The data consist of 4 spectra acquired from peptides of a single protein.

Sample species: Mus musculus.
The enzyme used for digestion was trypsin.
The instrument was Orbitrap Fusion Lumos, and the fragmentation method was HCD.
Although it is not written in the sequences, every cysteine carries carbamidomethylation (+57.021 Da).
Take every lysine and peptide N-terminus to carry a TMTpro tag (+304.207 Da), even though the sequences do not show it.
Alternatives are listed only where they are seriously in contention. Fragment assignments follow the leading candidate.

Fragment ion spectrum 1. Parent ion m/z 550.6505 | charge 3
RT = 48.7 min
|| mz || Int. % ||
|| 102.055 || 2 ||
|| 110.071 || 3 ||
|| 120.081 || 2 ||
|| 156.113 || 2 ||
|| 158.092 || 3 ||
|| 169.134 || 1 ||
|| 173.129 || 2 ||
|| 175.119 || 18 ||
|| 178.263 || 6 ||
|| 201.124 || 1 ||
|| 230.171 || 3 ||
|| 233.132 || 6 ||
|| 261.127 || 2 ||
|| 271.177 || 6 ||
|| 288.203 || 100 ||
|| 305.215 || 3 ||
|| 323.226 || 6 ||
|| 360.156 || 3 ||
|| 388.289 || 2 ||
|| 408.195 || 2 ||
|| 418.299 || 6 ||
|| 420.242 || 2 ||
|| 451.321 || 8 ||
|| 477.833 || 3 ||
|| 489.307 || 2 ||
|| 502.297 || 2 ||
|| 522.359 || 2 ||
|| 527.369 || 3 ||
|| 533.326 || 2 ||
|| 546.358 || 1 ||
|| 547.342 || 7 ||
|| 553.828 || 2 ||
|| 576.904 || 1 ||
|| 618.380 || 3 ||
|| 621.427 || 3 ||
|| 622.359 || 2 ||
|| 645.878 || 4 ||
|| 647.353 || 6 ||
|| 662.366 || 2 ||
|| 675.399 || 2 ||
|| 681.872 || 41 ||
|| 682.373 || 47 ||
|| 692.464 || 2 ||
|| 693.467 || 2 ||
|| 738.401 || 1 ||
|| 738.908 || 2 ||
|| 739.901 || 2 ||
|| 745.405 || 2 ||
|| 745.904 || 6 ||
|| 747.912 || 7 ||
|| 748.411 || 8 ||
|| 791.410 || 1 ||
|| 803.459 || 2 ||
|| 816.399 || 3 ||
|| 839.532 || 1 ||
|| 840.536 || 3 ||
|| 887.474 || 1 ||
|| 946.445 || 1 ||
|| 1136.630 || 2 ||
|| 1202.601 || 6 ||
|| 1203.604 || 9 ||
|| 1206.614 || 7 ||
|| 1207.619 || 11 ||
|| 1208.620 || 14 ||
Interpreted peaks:
- y1, 175.119
- y2, 288.203
- y5, 647.353
- y6, 803.459
- b1, 418.299
- b2, 547.342
- b3, 618.380
- b6 2+, 502.297
- b9 2+, 681.872
- y1-NH3, 158.092
- y2-NH3, 271.177
- y7-NH3, 887.474
- internal-PFD, 360.156
- E immonium, 102.055
- F immonium, 120.081
- tag ion, 305.215
- b9 2+ isotope, 682.373
Assignment: LEAQTRPFDIR, probability 0.99

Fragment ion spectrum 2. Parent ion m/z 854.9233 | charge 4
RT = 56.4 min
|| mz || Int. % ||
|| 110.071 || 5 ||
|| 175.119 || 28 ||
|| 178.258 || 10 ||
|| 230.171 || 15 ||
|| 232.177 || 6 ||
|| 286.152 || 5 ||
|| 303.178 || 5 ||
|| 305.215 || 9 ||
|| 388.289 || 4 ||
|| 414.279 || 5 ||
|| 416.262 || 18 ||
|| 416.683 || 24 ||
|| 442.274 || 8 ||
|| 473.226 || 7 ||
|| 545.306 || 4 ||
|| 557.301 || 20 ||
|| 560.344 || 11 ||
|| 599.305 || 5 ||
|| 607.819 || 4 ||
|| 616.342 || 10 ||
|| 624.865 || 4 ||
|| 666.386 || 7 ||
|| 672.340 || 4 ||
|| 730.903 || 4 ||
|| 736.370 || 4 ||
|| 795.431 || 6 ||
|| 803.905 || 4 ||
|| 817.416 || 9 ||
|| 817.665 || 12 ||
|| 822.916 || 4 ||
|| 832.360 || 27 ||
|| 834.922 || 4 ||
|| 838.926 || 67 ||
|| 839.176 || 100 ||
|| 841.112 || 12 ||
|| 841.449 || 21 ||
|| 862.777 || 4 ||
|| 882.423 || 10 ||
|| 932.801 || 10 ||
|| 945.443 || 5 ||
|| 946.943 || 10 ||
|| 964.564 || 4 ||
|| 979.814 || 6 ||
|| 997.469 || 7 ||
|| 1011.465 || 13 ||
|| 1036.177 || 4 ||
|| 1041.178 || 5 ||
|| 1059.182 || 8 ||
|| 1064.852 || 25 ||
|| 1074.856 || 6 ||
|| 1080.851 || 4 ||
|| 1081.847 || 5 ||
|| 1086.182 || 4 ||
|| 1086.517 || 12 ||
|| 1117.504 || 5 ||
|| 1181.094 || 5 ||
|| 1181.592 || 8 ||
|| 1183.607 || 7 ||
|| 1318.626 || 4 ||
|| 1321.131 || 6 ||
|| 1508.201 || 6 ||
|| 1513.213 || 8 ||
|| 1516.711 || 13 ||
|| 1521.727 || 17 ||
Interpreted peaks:
- y1, 175.119
- y2, 303.178
- y3, 416.262
- y4, 545.306
- y5, 616.342
- y7 2+, 560.344
- y8 2+, 624.865
- b1, 442.274
- b2, 557.301
- b4, 832.360
- b4 2+, 416.683
- b5, 945.443
- b5 2+, 473.226
- b7 2+, 607.819
- b8 2+, 672.340
- b9 2+, 736.370
- b11 2+, 882.423
- b12 2+, 946.943
- b13 2+, 1011.465
- y2-NH3, 286.152
- a1, 414.279
- parent-CH4SO 4+, 838.926
- H immonium, 110.071
- tag ion, 305.215
- parent-CH4SO 4+ isotope, 839.176
Assignment: HDCDLLREQYEEEM[+15.9949]EAKAELQR, probability 0.99

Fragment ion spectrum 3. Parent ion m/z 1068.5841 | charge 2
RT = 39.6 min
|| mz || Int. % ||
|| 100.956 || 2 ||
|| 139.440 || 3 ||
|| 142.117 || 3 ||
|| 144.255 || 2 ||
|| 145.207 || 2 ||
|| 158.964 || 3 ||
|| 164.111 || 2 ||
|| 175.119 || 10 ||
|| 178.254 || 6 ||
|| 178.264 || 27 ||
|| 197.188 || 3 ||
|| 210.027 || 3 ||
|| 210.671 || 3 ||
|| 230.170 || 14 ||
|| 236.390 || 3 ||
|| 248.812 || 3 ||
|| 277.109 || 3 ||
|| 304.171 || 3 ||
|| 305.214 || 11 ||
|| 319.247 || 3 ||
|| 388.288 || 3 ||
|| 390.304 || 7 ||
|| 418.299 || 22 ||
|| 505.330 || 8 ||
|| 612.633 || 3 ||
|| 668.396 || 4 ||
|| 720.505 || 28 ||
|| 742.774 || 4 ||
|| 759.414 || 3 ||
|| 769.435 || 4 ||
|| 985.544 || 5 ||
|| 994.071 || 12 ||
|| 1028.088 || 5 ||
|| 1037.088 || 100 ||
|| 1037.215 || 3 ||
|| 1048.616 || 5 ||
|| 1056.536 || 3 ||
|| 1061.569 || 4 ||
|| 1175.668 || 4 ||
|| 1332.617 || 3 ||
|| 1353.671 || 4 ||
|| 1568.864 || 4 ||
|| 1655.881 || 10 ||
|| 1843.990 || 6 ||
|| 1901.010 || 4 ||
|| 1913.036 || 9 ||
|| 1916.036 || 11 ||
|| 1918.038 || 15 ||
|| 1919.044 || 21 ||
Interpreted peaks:
- y1, 175.119
- y3, 720.505
- b1, 418.299
- b2, 505.330
- b3, 668.396
- b4, 769.435
- y7-CH4SO, 1175.668
- a1, 390.304
- tag ion, 305.214
Assignment: LSYTQQM[+15.9949]EDLKR, probability 0.99

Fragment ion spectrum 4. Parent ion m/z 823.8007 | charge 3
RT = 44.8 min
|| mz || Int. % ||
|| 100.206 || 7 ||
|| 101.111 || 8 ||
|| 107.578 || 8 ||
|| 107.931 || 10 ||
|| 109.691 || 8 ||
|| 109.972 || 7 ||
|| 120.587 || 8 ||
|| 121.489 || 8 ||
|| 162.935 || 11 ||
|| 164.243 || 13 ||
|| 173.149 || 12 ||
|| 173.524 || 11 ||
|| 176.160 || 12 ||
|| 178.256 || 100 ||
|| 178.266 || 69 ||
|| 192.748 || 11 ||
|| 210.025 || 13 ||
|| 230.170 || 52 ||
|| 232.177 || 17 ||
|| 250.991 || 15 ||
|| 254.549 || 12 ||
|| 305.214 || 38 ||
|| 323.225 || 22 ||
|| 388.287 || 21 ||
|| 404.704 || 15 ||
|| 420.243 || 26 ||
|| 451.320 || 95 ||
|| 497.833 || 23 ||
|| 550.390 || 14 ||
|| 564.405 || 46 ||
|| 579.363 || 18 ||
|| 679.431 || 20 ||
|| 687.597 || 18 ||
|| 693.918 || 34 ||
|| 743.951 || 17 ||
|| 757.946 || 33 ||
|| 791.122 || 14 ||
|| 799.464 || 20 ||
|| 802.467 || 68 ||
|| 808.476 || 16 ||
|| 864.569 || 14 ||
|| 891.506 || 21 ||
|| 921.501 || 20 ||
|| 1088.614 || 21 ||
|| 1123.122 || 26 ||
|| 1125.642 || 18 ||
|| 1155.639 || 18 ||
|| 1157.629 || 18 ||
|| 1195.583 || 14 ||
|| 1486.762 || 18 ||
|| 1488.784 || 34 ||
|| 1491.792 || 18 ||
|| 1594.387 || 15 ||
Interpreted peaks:
- y1, 451.320
- y2, 564.405
- y3, 679.431
- y4, 808.476
- b4 2+, 497.833
- b5 2+, 579.363
- b7 2+, 693.918
- b8 2+, 757.946
- y5-CH4SO, 891.506
- parent-CH4SO 3+, 802.467
- tag ion, 305.214
Assignment: GKLSYTQQM[+15.9949]EDLK, probability 0.99

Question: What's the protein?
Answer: Myosin-6 (Myh6, Q02566).